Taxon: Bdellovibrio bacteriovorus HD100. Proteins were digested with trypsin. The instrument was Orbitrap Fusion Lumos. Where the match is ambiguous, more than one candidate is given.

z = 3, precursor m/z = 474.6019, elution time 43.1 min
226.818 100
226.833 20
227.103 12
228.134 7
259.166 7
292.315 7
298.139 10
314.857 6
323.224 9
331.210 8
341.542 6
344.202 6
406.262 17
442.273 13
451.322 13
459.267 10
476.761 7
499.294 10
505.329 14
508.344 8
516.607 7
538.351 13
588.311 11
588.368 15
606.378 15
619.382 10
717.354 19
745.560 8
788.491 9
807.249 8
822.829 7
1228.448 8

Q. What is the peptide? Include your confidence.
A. (+304.21)-TVTVEEQGVR
Estimated probability: 0.99

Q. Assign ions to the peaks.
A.
* 331.210 = y3
* 406.262 = b1
* 459.267 = y4
* 505.329 = b2
* 588.311 = y5
* 588.368 = b3-H2O
* 606.378 = b3
* 717.354 = y6

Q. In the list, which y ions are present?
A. y3, y4, y5 and y6.

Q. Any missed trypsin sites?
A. No.

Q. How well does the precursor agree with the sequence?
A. Calc. m/z 474.6022, error -0.5 ppm.

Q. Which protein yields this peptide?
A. Flagellar assembly protein T C-terminal domain-containing protein (Bd2076, Q6MLD6), residues 171 to 180.